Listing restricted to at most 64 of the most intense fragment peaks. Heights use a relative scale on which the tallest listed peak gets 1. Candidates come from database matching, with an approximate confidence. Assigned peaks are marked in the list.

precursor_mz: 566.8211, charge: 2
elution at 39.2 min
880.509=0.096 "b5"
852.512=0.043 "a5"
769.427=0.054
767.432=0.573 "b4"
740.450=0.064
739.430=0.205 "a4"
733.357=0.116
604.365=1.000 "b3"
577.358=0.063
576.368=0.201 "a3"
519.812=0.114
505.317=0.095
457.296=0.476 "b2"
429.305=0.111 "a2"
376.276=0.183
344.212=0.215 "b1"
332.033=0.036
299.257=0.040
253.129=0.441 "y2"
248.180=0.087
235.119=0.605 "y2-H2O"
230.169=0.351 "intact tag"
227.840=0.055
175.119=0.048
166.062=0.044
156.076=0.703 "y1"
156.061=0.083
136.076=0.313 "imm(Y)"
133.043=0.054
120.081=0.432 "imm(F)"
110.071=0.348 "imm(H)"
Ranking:
1. [+229.1629]-NLFYLPH [99%]
Modifications: a TMT 6/10/11-plex tag on the N-terminus
Mass error: -0.3 ppm
Bond coverage: 6 of 6
Protein: Peptidyl-glycine alpha-amidating monooxygenase (PAM, P19021)
Protein positions: 576-582
Organism: Homo sapiens
Specificity: one end was not made by the enzyme

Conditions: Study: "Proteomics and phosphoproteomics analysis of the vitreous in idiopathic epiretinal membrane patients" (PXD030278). The sample was prepared from Homo sapiens. The sample: material: vitreous humor. The peptides come from proteins digested with trypsin. Instrument: Orbitrap Exploris 480 (fragmentation by HCD).